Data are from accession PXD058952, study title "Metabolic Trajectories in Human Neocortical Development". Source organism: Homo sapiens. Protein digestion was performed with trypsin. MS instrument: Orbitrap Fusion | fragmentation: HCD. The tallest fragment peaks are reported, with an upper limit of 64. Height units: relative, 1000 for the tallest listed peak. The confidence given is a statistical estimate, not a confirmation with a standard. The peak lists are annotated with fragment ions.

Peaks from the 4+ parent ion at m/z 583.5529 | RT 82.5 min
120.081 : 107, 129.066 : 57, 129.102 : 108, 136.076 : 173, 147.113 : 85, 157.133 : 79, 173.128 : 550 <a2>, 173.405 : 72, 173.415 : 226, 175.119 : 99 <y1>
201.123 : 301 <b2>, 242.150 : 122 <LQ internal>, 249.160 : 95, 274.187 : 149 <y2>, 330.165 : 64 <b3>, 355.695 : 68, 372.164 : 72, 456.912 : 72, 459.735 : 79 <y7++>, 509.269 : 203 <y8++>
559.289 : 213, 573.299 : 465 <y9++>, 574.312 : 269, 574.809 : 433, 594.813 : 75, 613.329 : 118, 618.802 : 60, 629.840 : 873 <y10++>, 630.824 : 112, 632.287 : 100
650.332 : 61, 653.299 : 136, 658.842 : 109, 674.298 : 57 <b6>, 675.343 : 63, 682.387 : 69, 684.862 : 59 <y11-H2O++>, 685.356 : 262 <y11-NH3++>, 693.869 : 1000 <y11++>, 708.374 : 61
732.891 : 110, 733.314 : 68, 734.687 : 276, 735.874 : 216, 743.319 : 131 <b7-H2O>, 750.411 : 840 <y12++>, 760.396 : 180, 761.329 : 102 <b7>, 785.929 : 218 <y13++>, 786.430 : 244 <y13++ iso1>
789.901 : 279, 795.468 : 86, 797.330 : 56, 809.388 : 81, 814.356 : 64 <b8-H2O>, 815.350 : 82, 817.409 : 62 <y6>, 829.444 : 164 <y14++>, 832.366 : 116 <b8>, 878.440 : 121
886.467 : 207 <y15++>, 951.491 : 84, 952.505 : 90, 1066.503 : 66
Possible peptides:
- SLETENSALQLQVTEREEVR	0.99
PTMs: none
Chemical formula: C96H163N29O38
Calculated monoisotopic mass: 2330.1714 Da
Error: +4.8 ppm
Share of listed intensity explained: 57%
Cleavages seen: 14 of 19
From protein: Lamin-B1 (LMNB1, P20700)
Residues: 52-71
Species: Homo sapiens
Precursor neutral mass: 2330.182 Da
Order not fixed by the main ion series: S1-L2, T4-E5, E15-E18